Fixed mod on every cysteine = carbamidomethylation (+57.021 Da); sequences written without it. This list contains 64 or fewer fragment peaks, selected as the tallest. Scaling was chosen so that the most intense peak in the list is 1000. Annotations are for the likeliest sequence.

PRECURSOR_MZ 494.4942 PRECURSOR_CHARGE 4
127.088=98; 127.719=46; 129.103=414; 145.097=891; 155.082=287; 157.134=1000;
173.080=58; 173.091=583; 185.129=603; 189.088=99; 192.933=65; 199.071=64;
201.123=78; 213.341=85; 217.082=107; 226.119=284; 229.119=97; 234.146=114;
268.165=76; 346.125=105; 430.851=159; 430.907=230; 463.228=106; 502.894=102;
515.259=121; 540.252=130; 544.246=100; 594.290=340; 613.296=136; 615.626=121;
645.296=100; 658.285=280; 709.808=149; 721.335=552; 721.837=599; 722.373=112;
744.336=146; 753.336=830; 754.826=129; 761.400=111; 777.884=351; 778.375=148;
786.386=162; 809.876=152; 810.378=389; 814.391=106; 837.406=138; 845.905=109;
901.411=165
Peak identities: 129.103: y1-H2O; 157.134: a2; 185.129: b2; 234.146: y2; 268.165: b3-H2O; 346.125: int(SEE); 515.259: y9++; 540.252: y14+++; 544.246: y4; 594.290: y6-CH4SO; 613.296: y11-CH4SO++; 645.296: y11++; 658.285: y6; 709.808: y12++; 721.335: y13-CH4SO++; 721.837: y13-CH4SO++ 13C; 744.336: y13-H2O++; 753.336: y13++; 777.884: y14-CH4SO++; 786.386: y7; 809.876: y14++; 837.406: y8-CH4SO; 901.411: y8
What it could be: {"LATALSEEMKDKGGYM[Oxidation]SK": "99%"}
Mods: oxidation on M16; Formula: C83H139N21O30S2; Theoretical neutral mass: 1973.9438 Da; Explained intensity: 59%; Bonds covered: 11 of 17; From protein: 1-acylglycerol-3-phosphate O-acyltransferase PNPLA3 (PNPLA3, Q9NST1); Protein positions: 324-341; Taxon: Homo sapiens; Residues the ladder does not order: L1-A2, T3-A4, E8-M9, Y15-M16, S17-K18

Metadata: The specimen is from Homo sapiens. Digestion protease: trypsin. Note that fragmentation was by HCD.